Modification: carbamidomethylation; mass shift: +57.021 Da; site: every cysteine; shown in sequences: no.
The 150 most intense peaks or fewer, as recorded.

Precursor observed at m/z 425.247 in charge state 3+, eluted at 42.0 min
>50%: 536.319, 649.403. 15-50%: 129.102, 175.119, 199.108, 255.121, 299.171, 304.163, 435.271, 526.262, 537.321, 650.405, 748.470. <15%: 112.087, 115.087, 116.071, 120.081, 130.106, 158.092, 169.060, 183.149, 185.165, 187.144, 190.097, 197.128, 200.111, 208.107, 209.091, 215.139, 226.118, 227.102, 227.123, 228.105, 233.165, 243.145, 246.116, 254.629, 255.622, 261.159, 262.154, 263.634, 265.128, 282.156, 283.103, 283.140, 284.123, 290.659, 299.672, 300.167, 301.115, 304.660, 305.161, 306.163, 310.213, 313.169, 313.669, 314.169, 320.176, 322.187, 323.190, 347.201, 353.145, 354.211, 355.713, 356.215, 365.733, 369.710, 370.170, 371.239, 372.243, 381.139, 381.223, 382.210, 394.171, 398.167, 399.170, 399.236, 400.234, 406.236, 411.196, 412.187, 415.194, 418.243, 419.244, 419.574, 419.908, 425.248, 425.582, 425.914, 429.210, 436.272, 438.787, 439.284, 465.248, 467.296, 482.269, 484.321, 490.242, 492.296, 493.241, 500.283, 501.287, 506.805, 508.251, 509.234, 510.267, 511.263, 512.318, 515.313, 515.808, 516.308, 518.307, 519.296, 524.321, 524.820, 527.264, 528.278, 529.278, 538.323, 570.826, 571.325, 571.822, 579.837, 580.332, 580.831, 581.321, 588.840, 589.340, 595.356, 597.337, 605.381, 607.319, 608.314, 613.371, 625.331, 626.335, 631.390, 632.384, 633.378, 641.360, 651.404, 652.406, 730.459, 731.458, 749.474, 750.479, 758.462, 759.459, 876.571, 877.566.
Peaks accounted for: y1+ +R at 175.119, y2+ +F at 322.187, y3+ +L at 435.271, y4+ +T at 536.319, y5+ +L at 649.403, y6+ +V at 748.470, y7+ +K at 876.571, y7++ at 438.787, y9++ +GN at 524.321, y10++ +E at 588.840, b2+ +PE at 227.102, b3+ +G at 284.123, b4+ +N at 398.167, b5+ +K at 526.262, b5++ at 263.634, b6+ +V at 625.331, b6++ at 313.169, b7++ +L at 369.710, y1-NH3+ at 158.092, y2-NH3+ at 305.161, y3-NH3+ at 418.243, y4-H2O+ at 518.307, y4-NH3+ at 519.296, y5-H2O+ at 631.390, y6-H2O+ at 730.459, y6-H2O++ at 365.733, y9-H2O++ at 515.313, y9-NH3++ at 515.808, y10-H2O++ at 579.837, b2-H2O+ at 209.091, b4-NH3+ at 381.139, b5-H2O+ at 508.251, b5-NH3+ at 509.234, b5-H2O++ at 254.629, b5-NH3++ at 255.121, b6-H2O+ at 607.319, b6-H2O++ at 304.163, a2+ at 199.108, a4+ at 370.170, a6+ at 597.337, prec-H2O+++ at 419.244, prec+++ at 425.248, LT-CO internal at 187.144, LT-H2O internal at 197.128, LT internal at 215.139, LF-CO internal at 233.165, NK internal at 243.145, LF internal at 261.159, EGN-H2O internal at 283.103, GNK internal at 300.167, EGN internal at 301.115, GNKV internal at 399.236, EGNK internal at 429.210, imm. R-NH3 at 112.087, imm. F at 120.081, a2+ isotope at 200.111, b2+ isotope at 228.105, b5-NH3++ isotope at 255.622, y2-NH3+ isotope at 306.163, b6++ isotope at 313.669, b6++ 2nd isotope at 314.169, y2+ isotope at 323.190, b4+ isotope at 399.170, prec+++ isotope at 425.582, prec+++ 2nd isotope at 425.914, y3+ isotope at 436.272, y9-NH3++ isotope at 516.308, y9++ isotope at 524.820, b5+ isotope at 527.264, y4+ isotope at 537.321, y4+ 2nd isotope at 538.323, y10++ isotope at 589.340, b6+ isotope at 626.335, y5+ isotope at 650.405, y5+ 2nd isotope at 651.404, y5+ 3rd isotope at 652.406, y6-H2O+ isotope at 731.458, y6+ isotope at 749.474, y6+ 2nd isotope at 750.479
Top candidate: PEGNKVLTLFR
Certainty: 99%
Modifications: none
Elemental formula: C58H96N16O16
Theoretical neutral mass: 1272.7190 Da
Matched intensity: 72%
Bonds covered: 10 of 10
Protein match: Probable E3 ubiquitin-protein ligase DTX3 (DTX3, Q8N9I9)
Residues: 273-283
Species: Homo sapiens

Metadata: The sample material stems from Homo sapiens. Fragmentation used: HCD.